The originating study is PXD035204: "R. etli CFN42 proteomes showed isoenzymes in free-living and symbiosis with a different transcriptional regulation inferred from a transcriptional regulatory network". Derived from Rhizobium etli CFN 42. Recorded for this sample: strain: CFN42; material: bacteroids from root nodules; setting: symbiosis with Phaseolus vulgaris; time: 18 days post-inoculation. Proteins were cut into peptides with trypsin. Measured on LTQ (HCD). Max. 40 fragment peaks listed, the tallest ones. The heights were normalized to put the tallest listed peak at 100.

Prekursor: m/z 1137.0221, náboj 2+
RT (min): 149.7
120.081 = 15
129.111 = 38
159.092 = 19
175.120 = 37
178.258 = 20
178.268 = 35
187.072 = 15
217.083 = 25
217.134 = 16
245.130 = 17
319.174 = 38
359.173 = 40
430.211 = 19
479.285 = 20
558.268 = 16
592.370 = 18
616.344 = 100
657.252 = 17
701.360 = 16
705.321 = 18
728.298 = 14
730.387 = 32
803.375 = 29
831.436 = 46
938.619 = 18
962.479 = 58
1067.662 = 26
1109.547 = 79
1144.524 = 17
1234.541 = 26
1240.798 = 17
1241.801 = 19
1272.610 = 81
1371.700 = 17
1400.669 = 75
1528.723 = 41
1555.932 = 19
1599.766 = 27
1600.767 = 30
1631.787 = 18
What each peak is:
- 175.120: y1 +R
- 319.174: y3 +SG
- 616.344: y6 +PSL
- 730.387: y7 +N
- 831.436: y8 +T
- 962.479: y9 +M
- 1109.547: y10 +F
- 1272.610: y11 +Y
- 1400.669: y12 +Q
- 1528.723: y13 +Q
- 1599.766: y14 +A
- 187.072: b2 +GE
- 657.252: b6-NH3
- 728.298: b7-NH3
- 217.134: internal-PF-CO
- 245.130: internal-PF
- 359.173: internal-PFN
- 430.211: internal-PFNA
- 558.268: internal-PFNAQ
- 120.081: immonium F
- 1600.767: y14+i
Likeliest peptide: GEEPFNAQQYFMTNPSLSGR
Reliability: 0.99
Not ruled out: none
PTMs: none
Formula: C99H145N27O33S
Error: +3.4 ppm
Explained intensity: 66%
Backbone bonds with an ion: 12 of 19
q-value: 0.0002
From protein: Polyphosphate kinase (ppk, Q2KA42)
Position in protein: 693-712
Residues whose order the peaks leave open: G1-E2, E3-N6, P15-L17, S18-G19